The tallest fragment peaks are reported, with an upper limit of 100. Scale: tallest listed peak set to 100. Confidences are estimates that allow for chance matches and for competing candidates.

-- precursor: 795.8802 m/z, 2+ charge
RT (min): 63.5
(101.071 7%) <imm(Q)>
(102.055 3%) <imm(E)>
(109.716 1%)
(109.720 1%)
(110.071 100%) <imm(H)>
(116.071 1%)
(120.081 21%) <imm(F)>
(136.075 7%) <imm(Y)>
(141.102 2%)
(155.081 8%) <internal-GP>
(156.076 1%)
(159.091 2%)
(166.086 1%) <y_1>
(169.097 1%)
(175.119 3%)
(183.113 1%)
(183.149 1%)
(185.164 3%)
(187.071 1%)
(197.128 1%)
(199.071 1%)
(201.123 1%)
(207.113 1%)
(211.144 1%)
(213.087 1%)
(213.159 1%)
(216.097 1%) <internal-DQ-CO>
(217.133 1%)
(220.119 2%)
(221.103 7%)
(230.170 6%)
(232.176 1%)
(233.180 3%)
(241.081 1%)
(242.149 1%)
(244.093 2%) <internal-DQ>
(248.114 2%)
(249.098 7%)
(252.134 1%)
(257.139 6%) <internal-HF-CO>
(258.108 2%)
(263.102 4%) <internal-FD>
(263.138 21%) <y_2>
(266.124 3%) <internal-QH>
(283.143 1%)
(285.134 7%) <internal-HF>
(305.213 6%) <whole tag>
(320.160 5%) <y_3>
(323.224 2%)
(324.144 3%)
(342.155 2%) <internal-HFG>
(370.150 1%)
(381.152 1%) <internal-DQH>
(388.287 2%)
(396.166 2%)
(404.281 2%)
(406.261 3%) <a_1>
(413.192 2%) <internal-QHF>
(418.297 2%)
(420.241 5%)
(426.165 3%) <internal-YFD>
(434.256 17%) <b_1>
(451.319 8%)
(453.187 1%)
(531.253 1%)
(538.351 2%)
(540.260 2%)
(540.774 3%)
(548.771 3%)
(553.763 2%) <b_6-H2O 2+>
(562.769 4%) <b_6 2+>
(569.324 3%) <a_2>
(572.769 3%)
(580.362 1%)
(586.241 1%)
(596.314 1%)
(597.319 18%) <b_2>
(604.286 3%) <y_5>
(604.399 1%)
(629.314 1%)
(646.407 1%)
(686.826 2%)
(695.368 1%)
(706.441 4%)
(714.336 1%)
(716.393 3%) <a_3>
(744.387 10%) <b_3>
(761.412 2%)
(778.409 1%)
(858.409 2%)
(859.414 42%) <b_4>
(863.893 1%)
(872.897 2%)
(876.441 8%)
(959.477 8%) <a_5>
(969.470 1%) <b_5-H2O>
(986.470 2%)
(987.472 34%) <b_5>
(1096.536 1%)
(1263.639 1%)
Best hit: (+304.21)-EYFDQHFGPF, probability 0.99
Mods: a TMTpro tag on the N-terminus; Theoretical neutral mass: 1589.7475 Da; Precursor mass error: -1.1 ppm; Backbone bonds with an ion: 9 of 9; Observed mass: 1589.746 Da; Peptide ends: one end was not made by the enzyme; Residues the ladder does not order: none

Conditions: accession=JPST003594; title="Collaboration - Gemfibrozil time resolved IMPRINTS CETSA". Taxonomy: Homo sapiens. Conditions of this sample: strain: PC3; fraction: 8. Proteolysis: trypsin. Data were collected with HCD fragmentation on Q Exactive.